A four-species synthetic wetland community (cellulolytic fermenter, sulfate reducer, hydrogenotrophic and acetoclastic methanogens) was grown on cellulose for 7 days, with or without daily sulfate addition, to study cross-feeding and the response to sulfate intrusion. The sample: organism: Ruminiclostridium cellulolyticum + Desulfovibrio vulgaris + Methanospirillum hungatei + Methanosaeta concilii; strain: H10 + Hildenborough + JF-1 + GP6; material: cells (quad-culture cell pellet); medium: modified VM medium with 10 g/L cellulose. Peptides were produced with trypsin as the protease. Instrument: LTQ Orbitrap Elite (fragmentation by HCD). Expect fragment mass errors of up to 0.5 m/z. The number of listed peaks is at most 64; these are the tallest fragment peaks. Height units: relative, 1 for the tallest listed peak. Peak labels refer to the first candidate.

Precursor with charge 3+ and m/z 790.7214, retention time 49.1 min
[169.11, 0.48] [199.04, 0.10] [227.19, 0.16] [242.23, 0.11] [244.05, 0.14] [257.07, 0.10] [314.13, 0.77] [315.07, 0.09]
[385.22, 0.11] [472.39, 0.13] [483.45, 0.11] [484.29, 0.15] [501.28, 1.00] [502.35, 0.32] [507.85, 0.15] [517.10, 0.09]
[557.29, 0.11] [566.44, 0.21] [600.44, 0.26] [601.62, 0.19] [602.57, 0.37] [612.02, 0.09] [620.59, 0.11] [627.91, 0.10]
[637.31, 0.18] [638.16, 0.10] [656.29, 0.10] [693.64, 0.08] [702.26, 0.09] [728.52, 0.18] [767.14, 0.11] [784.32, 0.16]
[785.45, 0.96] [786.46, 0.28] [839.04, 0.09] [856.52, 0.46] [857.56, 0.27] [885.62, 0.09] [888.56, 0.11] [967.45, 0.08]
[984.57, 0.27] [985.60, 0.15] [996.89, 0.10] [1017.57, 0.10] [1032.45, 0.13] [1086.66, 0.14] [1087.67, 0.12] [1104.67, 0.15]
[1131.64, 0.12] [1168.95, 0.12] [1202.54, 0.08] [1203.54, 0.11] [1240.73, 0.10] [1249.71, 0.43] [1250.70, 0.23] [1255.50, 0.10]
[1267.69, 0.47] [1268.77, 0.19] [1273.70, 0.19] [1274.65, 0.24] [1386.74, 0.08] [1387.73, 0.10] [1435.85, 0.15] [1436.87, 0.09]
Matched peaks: 501.28 y4 | 600.44 y5 | 728.52 y6 | 785.45 y7 | 856.52 y8 | 984.57 y9 | 620.59 y12++ | 244.05 b2 | 656.29 b5 | 784.32 b6 | 1032.45 b8 | 1131.64 b9 | 1202.54 b10 | 1273.70 b11 | 637.31 b11++ | 1386.74 b12 | 484.29 y4-NH3 | 502.35 y4 iso1 | 786.46 y7 iso1 | 857.56 y8 iso1 | 985.60 y9 iso1
ID: QDPEWQTM(+15.99)VAALQAGQVPTQR (99%)
Modifications: oxidation on M8
Molecular formula: C101H160N30O34S
Precursor error: -0.4 ppm
Share of listed intensity explained: 44%
Backbone bonds with an ion: 13 of 20
Organism: Ruminiclostridium cellulolyticum
Order not fixed by the main ion series: Q1-D2, P3-W5, T7-M8, P18-R21